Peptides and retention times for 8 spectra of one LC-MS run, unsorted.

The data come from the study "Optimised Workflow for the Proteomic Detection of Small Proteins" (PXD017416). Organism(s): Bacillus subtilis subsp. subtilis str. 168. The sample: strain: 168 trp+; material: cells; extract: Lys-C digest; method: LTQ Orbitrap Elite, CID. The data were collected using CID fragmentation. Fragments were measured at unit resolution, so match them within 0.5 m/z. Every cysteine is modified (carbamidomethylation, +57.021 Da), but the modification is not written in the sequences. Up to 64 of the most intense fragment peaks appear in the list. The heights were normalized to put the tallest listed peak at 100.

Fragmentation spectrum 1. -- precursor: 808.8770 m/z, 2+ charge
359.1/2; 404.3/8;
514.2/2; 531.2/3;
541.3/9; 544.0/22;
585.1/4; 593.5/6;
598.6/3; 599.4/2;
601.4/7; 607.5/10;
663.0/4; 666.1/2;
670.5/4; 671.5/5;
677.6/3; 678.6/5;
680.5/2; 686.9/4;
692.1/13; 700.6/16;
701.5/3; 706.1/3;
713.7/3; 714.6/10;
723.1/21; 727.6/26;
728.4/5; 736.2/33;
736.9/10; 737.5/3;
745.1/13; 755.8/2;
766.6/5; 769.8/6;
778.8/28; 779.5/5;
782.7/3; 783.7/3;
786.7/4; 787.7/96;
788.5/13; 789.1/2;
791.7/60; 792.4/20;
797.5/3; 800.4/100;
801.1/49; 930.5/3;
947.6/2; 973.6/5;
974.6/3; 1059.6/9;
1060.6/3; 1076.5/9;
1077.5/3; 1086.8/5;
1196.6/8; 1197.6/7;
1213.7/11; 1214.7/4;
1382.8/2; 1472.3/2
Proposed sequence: (carb)-ENEDIFREHWAK, good, 85%
Explained peaks:
* 800.4 = prec-H2O²⁺
* 736.2 = b11²⁺
* 544.0 = y8²⁺
* 723.1 = y11²⁺
* 700.6 = b10²⁺
* 1213.7 = b9
* 607.5 = b9²⁺
* 541.3 = y4
* 1059.6 = b8-NH3
* 1076.5 = b8
* 404.3 = y3
* 1196.6 = b9-NH3
* 601.4 = y9²⁺
* 1197.6 = b9-NH3+i
* 973.6 = y7
* 1086.8 = y8
* 670.5 = y5
* 1214.7 = b9+i
* 930.5 = b7-NH3
* 974.6 = y7+i
* 1060.6 = b8-NH3+i
* 1077.5 = b8+i
* 531.2 = b4
* 514.2 = b4-NH3
* 947.6 = b7
* 1382.8 = b10-NH3
Recorded at 73.2 min

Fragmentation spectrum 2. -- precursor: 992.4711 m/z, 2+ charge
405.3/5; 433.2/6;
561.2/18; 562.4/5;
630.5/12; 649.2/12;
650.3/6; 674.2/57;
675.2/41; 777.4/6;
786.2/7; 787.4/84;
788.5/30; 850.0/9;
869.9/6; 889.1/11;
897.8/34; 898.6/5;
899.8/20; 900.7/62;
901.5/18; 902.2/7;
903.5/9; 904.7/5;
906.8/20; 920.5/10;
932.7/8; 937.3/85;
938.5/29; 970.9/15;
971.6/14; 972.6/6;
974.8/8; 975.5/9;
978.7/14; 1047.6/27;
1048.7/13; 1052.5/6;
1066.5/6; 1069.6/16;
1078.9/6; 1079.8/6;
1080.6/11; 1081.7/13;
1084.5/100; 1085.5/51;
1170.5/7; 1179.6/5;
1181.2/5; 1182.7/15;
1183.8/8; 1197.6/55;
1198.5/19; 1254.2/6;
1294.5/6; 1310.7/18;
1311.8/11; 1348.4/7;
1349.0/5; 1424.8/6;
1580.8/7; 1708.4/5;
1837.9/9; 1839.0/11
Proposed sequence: (carb)-EIFQLLLFCQDEEEK, good, 90%
Explained peaks:
* 1084.5 = y8
* 937.3 = y7
* 787.4 = b6
* 900.7 = b7
* 674.2 = b5
* 1197.6 = y9
* 1085.5 = y8+i
* 788.5 = b6+i
* 938.5 = y7+i
* 1047.6 = b8
* 906.8 = y14²⁺
* 1198.5 = y9+i
* 901.5 = b7+i
* 1310.7 = y10
* 561.2 = b4
* 1048.7 = b8+i
* 649.2 = y5
* 1311.8 = y10+i
* 1839.0 = b14+i
* 920.5 = y7-NH3
* 1837.9 = b14
* 850.0 = y13²⁺
* 777.4 = y6
* 650.3 = y5+i
* 433.2 = b3
* 1066.5 = y8-H2O
* 1179.6 = y9-H2O
Recorded at 156.4 min

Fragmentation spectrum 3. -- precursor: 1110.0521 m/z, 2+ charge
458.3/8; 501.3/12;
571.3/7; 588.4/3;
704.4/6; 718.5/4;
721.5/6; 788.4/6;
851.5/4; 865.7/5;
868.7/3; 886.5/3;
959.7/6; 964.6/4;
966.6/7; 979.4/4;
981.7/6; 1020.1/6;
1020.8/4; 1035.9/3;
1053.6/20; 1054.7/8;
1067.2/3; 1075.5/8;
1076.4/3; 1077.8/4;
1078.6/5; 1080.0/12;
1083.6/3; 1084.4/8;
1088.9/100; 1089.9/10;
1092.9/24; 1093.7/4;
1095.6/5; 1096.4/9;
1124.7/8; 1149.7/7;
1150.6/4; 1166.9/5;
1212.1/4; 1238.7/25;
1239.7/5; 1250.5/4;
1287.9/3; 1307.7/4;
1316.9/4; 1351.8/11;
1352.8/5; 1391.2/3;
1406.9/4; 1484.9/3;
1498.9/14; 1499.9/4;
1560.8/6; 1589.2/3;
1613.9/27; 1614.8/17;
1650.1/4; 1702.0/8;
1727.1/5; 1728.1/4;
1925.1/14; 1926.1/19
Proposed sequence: (carb)-HNPTIDFLNASTFSELIEK, good, 85%
Explained peaks:
* 1613.9 = y14
* 1238.7 = y11
* 1053.6 = y9
* 1926.1 = b17-H2O
* 1614.8 = y14+i
* 1498.9 = y13
* 1925.1 = y17
* 1351.8 = y12
* 1054.7 = y9+i
* 1124.7 = y10
* 1149.7 = b10-NH3
* 966.6 = y8
* 1020.1 = y18²⁺
* 721.5 = b6
* 704.4 = b6-NH3
* 1560.8 = a14
* 981.7 = b8
* 1095.6 = b9
* 1239.7 = y11+i
* 1078.6 = b9-NH3
* 1352.8 = y12+i
* 1499.9 = y13+i
* 851.5 = b7-NH3
* 718.5 = y6
* 1150.6 = b10-NH3+i
* 964.6 = b8-NH3
* 588.4 = b5-H2O
* 1484.9 = b13-NH3
Recorded at 145.9 min

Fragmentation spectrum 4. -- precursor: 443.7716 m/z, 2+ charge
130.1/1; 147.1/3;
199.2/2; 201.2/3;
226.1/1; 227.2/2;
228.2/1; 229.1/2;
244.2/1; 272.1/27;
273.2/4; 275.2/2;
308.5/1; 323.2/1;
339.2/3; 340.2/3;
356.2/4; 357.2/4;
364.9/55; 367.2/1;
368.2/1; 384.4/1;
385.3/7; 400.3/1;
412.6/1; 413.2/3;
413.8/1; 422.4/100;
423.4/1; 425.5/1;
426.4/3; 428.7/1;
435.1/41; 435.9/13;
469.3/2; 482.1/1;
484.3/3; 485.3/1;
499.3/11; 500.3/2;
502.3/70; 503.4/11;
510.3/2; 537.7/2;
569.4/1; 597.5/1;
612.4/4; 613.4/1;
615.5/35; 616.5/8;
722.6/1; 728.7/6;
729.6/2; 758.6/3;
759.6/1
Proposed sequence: (carb)-DLLGGLKK, good, 85%
Explained peaks:
* 502.3 = y5
* 364.9 = y7²⁺
* 435.1 = prec-H2O²⁺
* 615.5 = y6
* 272.1 = b2
* 503.4 = y5+i
* 499.3 = b5
* 616.5 = y6+i
* 385.3 = b3
* 728.7 = y7
* 612.4 = b6
* 147.1 = y1
* 484.3 = y5-H2O
* 729.6 = y7+i
* 500.3 = b5+i
* 613.4 = b6+i
Recorded at 70.7 min

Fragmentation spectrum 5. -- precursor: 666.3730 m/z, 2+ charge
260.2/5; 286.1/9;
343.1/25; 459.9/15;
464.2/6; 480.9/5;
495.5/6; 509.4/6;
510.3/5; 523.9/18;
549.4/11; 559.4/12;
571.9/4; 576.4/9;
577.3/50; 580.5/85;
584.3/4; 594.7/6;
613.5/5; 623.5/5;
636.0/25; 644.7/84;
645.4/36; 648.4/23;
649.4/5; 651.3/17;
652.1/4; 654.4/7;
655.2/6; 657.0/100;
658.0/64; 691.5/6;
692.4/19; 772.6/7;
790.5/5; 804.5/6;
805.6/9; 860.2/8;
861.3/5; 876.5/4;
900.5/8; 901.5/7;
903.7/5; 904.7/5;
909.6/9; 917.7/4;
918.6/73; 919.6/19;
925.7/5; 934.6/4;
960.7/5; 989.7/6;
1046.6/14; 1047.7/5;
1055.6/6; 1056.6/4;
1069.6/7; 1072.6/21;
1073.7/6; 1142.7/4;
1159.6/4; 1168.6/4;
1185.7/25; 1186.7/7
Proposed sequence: (carb)-ELGAPERLYLK, good, 85%
Explained peaks:
* 657.0 = prec-H2O²⁺
* 580.5 = y10²⁺
* 918.6 = y7
* 1185.7 = b10
* 343.1 = b3
* 1072.6 = b9
* 919.6 = y7+i
* 692.4 = y5
* 523.9 = y9²⁺
* 459.9 = y7²⁺
* 1046.6 = y9
* 909.6 = b8
* 286.1 = b2
* 900.5 = y7-H2O
* 1186.7 = b10+i
* 804.5 = y6-NH3
* 1073.7 = b9+i
* 1055.6 = b9-NH3
* 989.7 = y8
* 1047.7 = y9+i
* 260.2 = y2
* 1142.7 = y10-NH3
* 1168.6 = b10-NH3
* 1056.6 = b9-NH3+i
Recorded at 82.4 min

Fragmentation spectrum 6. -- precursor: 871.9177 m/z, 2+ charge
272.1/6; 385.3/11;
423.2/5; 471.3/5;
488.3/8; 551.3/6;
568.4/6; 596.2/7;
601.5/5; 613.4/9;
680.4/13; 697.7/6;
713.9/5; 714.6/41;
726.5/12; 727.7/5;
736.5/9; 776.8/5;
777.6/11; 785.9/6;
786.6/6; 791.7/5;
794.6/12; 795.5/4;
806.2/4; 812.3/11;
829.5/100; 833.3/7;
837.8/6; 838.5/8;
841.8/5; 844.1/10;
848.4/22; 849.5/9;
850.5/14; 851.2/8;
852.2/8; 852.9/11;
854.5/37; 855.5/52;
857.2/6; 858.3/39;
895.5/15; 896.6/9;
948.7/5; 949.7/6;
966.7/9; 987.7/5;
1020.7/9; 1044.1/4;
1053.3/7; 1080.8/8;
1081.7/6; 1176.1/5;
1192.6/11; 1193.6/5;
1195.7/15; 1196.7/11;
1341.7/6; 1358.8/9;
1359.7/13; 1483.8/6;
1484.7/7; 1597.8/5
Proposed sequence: (carb)-EVIYDNATNEQYLK, good, 90%
Explained peaks:
* 848.4 = b7
* 895.5 = y7
* 1195.7 = y10
* 680.4 = y5
* 794.6 = y6
* 1196.7 = y10+i
* 385.3 = b3
* 1192.6 = b10
* 736.5 = y12²⁺
* 849.5 = b7+i
* 1358.8 = y11
* 896.6 = y7+i
* 966.7 = y8
* 1080.8 = y9
* 551.3 = y4
* 785.9 = y13²⁺
* 1081.7 = y9+i
* 1483.8 = b12
* 272.1 = b2
* 1341.7 = y11-NH3
* 423.2 = y3
* 1193.6 = b10+i
* 948.7 = y8-H2O
* 795.5 = y6+i
Recorded at 95.3 min

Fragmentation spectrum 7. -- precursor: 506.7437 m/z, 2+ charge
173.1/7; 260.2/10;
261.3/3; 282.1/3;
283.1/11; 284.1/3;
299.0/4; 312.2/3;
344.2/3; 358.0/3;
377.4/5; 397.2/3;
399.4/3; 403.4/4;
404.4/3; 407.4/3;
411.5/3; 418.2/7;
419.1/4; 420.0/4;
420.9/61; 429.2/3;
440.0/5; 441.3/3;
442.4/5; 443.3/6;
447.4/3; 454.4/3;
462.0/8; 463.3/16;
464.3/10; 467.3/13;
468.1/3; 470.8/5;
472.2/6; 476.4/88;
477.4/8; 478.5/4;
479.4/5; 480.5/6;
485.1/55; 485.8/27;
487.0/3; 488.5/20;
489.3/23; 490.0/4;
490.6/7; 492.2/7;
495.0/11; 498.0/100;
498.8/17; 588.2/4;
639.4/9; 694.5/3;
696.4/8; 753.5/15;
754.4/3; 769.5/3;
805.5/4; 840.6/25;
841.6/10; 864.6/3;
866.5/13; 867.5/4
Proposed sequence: (carb)-ESGGNQHLK, good, 85%
Explained peaks:
* 498.0 = prec-H2O²⁺
* 420.9 = y8²⁺
* 840.6 = y8
* 753.5 = y7
* 866.5 = b8
* 841.6 = y8+i
* 260.2 = b2
* 639.4 = y5
* 696.4 = y6
* 173.1 = b1
* 867.5 = b8+i
* 754.4 = y7+i
Recorded at 10.7 min

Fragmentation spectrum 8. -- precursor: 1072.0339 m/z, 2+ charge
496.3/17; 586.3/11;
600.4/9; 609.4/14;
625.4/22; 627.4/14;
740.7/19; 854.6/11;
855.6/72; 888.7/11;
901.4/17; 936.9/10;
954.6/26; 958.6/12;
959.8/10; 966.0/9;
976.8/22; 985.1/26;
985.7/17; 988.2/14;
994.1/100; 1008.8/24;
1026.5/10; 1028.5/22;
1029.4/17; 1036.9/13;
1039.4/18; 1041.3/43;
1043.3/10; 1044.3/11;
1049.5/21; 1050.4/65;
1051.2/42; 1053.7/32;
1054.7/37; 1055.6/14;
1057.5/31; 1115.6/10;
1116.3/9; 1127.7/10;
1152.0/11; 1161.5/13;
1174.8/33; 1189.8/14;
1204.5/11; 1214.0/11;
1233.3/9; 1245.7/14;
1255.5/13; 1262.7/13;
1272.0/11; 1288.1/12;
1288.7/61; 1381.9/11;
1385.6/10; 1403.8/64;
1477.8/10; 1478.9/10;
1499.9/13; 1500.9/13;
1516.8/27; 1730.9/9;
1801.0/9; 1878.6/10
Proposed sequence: (carb)-LAGQTLIDNGYVTEDYISK, good, 85%
Explained peaks:
* 994.1 = y18²⁺
* 855.6 = y7 or b8
* 1403.8 = y12
* 1288.7 = y11
* 1174.8 = y10
* 1516.8 = y13
* 954.6 = y8
* 625.4 = y5
* 740.7 = b7
* 496.3 = b5-H2O
* 627.4 = b6
* 1189.8 = b11
* 609.4 = b6-H2O
* 1500.9 = b14-H2O
* 958.6 = y17²⁺
* 1026.5 = b10
* 1730.9 = y15
Recorded at 132.0 min